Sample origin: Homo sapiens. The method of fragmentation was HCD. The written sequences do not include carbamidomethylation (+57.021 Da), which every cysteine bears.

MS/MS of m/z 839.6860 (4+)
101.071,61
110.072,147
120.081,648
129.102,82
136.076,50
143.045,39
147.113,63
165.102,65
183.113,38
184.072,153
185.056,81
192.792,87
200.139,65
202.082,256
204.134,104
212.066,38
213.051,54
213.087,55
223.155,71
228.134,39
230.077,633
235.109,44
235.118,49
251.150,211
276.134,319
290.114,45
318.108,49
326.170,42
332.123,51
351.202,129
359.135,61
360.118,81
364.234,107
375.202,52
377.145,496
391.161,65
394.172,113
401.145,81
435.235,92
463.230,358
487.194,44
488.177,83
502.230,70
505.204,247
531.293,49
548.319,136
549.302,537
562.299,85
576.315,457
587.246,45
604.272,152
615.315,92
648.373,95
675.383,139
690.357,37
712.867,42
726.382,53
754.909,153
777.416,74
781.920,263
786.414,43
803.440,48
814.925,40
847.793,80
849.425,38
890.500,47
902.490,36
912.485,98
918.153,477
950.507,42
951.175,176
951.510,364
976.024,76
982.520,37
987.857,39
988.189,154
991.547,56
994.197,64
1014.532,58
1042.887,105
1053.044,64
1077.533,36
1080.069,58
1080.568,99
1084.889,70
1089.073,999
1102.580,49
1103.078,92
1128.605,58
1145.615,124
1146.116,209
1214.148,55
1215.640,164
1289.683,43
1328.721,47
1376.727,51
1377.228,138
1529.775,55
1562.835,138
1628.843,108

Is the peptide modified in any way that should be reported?
No, none to report.

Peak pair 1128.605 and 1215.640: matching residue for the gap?
The gap equals 87.035 and corresponds to serine (S), which has a residue mass of 87.032.

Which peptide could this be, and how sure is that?
NDFQVPDLHIPEFQLPHISHTIEVPTFGK, confident, 99%

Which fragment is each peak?
147.113 is y1 +K; 204.134 is y2 +G; 351.202 is y3 +F; 549.302 is y5 +PT; 648.373 is y6 +V; 777.416 is y7 +E; 890.500 is y8 +I; 991.547 is y9 +T; 1128.605 is y10 +H; 1215.640 is y11 +S; 1328.721 is y12 +I; 1562.835 is y14 +PH; 781.920 is y14^2; 902.490 is y16^2 +QL; 976.024 is y17^2 +F; 1089.073 is y19^2 +PE; 726.382 is y19^3; 1145.615 is y20^2 +I; 1214.148 is y21^2 +H; 1376.727 is y24^2 +PDL; 918.153 is y24^3; 951.175 is y25^3 +V; 1042.887 is y27^3 +FQ; 230.077 is b2 +ND; 377.145 is b3 +F; 505.204 is b4 +Q; 604.272 is b5 +V; 129.102 is y1-H2O; 531.293 is y5-H2O; 1080.069 is y19-H2O^2; 1080.568 is y19-NH3^2; 212.066 is b2-H2O; 213.051 is b2-NH3; 359.135 is b3-H2O; 360.118 is b3-NH3; 487.194 is b4-H2O; 488.177 is b4-NH3; 587.246 is b5-NH3; 202.082 is a2; 200.139 is QV-CO internal; 213.087 is PD internal; 223.155 is LH-CO internal; 228.134 is QV internal; 235.118 is PH internal; 251.150 is LH internal; 276.134 is FQ internal; 326.170 is PDL internal; 364.234 is LHI internal; 375.202 is FQV internal; 391.161 is DFQ internal; 435.235 is PHIS internal; 463.230 is PDLH internal; 502.230 is PEFQ internal; 576.315 is PDLHI internal; 615.315 is PEFQL internal; 101.071 is immonium Q; 110.072 is immonium H; 120.081 is immonium F; 951.510 is y25^3+i; 1146.116 is y20^2+i; 1377.228 is y24^2+i